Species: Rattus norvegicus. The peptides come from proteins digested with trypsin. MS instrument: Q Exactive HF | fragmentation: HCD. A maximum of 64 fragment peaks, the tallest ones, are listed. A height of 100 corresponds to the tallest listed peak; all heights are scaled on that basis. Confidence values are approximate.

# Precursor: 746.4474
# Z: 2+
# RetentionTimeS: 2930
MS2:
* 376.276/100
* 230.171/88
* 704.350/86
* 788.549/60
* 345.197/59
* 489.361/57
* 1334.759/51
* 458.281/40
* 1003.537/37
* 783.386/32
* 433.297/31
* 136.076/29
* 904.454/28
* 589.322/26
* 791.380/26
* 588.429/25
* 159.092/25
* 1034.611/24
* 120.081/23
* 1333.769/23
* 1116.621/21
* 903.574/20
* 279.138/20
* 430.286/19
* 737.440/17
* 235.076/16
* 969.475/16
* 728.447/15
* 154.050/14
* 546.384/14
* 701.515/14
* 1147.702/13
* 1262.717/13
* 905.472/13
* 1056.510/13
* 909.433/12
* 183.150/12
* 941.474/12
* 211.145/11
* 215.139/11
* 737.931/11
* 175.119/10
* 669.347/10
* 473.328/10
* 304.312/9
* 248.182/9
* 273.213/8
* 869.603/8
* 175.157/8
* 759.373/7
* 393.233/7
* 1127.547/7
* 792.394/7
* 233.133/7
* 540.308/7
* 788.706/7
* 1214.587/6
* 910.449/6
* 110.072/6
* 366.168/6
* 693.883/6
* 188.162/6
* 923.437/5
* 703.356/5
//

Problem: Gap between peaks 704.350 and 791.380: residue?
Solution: A residue mass of 87.032, that of serine (S), matches the observed gap of 87.030.

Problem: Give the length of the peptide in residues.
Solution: The peptide is 9 residues long.

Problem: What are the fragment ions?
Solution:
376.28  y1 +K[TMT6plex]
489.36  y2 +L
588.43  y3 +V
701.52  y4 +L
788.55  y5 +S
903.57  y6 +D
1034.61  y7 +M
1147.70  y8 +I
345.20  b1 +[TMT6plex]-D
458.28  b2 +I
589.32  b3 +M
704.35  b4 +D
791.38  b5 +S
1003.54  b7 +LV
1116.62  b8 +L
430.29  a2
737.44  prec-18^2
737.93  prec-17^2
230.17  intact tag

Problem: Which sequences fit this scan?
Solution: [TMT6plex]-DIMDSLVLK[TMT6plex]
Chance of being right: 99%

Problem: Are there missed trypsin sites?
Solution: No missed sites.

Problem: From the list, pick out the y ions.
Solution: y1, y2, y3, y4, y5, y6, y7 and y8.